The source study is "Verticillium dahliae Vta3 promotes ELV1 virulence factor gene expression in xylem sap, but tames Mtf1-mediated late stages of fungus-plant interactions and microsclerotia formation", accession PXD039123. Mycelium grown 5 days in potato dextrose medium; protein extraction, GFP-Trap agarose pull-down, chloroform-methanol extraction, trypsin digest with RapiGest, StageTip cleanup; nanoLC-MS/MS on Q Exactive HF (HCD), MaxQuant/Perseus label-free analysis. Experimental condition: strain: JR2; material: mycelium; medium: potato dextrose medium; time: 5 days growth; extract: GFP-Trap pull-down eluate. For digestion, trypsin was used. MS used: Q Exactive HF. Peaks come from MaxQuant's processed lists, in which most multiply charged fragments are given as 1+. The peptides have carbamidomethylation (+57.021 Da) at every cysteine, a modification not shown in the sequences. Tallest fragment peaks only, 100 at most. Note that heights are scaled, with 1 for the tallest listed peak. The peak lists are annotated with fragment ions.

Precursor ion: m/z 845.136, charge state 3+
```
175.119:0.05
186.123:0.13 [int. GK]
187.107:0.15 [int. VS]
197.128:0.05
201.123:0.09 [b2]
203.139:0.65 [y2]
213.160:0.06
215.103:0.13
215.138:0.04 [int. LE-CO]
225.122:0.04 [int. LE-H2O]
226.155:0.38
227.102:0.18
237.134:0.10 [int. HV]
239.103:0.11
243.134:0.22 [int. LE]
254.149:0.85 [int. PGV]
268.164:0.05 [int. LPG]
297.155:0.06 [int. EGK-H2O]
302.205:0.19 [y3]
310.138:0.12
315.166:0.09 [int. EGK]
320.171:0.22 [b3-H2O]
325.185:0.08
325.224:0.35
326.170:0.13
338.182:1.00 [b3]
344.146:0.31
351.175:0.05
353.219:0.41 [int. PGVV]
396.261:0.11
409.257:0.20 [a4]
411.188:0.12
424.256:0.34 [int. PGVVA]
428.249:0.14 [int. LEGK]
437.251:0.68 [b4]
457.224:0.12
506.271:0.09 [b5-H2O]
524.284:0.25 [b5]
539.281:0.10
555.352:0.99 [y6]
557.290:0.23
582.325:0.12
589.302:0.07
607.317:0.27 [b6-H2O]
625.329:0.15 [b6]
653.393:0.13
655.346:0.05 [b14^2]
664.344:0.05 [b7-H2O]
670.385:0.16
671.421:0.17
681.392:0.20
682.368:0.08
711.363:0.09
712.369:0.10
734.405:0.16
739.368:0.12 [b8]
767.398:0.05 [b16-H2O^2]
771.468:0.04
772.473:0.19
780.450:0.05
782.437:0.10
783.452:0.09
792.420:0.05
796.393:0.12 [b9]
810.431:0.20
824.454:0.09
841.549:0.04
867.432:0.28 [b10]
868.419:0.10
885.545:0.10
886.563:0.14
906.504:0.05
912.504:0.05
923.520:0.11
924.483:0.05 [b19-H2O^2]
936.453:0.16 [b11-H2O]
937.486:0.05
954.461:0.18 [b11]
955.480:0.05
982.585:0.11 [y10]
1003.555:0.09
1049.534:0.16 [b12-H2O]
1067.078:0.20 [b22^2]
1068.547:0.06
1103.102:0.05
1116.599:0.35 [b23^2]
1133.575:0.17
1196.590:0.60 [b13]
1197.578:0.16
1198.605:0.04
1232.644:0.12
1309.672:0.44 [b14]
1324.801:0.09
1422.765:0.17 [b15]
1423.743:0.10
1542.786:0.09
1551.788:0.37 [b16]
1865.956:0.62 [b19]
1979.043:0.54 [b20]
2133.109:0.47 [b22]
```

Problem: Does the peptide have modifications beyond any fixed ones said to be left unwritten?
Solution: None to report.

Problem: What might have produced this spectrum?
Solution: LSHVSTGGGASLELLEGKELPGVVAL
Estimated confidence: confident, 99%

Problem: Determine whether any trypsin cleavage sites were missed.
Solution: The missed-cleavage count is 1, with no cut after K18.

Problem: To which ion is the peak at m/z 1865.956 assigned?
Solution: The ion observed at m/z 1865.956 is b19. It represents the first 19 residues (LSHVSTGGGASLELLEGKE), charge 1+.

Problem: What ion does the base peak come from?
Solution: The ion b3 gives the peak at m/z 338.182; it corresponds to the first 3 residues (LSH), charge 1+.

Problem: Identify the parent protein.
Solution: Phosphoglycerate kinase (BJF96_g5178, A0AA44WH10), residues 389 to 414 (shared; other genes: 1).